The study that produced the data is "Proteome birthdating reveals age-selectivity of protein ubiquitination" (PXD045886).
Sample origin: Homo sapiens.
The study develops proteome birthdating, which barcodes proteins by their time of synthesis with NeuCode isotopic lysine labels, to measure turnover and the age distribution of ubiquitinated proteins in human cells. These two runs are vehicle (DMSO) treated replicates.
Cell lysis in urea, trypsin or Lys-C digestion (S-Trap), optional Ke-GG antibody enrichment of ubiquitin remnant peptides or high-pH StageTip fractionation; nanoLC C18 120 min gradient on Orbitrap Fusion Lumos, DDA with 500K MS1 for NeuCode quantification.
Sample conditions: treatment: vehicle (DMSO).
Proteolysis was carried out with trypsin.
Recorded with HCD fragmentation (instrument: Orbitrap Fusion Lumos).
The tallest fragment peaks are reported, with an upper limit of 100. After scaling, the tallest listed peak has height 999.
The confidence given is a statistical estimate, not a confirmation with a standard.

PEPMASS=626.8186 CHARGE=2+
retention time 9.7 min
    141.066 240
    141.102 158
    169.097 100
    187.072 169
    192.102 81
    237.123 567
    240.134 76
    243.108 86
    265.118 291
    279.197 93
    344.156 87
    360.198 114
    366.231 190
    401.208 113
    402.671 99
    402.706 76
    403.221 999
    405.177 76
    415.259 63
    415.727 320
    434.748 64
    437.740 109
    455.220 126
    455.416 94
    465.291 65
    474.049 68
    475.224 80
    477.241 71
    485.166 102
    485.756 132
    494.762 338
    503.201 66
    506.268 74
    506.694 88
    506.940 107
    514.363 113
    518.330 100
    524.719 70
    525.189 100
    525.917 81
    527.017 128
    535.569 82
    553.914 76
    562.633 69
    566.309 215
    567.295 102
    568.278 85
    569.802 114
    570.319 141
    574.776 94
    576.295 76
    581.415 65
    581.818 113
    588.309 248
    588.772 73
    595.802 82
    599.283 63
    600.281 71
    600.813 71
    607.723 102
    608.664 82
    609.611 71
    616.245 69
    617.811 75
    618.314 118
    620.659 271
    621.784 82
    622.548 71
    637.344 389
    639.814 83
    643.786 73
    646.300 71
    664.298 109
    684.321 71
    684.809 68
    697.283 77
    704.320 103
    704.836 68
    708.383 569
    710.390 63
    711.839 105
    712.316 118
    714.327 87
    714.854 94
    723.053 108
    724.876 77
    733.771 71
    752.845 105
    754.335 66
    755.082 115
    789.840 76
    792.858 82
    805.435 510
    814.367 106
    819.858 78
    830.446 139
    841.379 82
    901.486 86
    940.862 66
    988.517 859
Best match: TYSAK(gg)LDNAR - 0.99
Modifications: a diglycine remnant of ubiquitin on K5
Molecular formula: C52H85N17O19
Monoisotopic mass: 1251.6208 Da
Precursor mass error: +1.5 ppm
Share of listed intensity explained: 25%
From protein: Prelamin-A/C (LMNA, P02545)
Species: Homo sapiens
Precursor neutral mass: 1251.623 Da
Order taken from the database: N8-R10
Annotated peaks: 360.198 y(3) | 475.224 y(4) | 588.309 y(5) | 830.446 y(6) | 415.727 y(6)(2+) | 901.486 y(7) | 988.517 y(8) | 494.762 y(8)(2+) | 576.295 y(9)(2+) | 265.118 b(2) | 485.756 y(8)-H2O(2+) | 405.177 b(4)-H2O | 237.123 a(2) | 617.811 precursor-H2O(2+)